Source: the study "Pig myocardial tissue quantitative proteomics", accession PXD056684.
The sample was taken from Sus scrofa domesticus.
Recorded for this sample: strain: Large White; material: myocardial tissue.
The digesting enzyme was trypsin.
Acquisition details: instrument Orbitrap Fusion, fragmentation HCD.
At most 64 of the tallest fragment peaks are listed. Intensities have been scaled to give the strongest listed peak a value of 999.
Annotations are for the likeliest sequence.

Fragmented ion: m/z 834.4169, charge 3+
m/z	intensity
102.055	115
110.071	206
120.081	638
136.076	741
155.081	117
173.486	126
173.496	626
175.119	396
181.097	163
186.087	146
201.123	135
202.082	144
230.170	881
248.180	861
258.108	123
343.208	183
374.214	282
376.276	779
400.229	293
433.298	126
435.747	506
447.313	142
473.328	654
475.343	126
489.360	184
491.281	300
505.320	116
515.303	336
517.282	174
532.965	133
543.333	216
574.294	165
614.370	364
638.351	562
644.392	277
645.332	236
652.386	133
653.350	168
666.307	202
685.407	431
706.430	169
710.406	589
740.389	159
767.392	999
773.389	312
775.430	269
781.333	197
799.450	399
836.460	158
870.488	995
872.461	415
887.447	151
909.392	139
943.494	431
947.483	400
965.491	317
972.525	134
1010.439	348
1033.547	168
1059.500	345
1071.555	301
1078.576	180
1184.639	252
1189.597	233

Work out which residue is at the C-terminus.
R, that is, arginine.

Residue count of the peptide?
Number of residues: 19.

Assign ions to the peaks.
175.12	y1
666.31	y5
781.33	y6
909.39	y7
1010.44	y8
491.28	b2
638.35	b3
767.39	b4
965.49	b6
1078.58	b7
947.48	b6-H2O
102.06	immonium E
120.08	immonium F
230.17	whole tag

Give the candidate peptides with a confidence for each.
(tmt)-NFFEPTLLSNVTQDMLC(cam)SR (prob. 99%)

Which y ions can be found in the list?
y1, y5, y6, y7 and y8.

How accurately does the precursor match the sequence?
The error is -0.2 ppm relative to the theoretical m/z of 834.4171.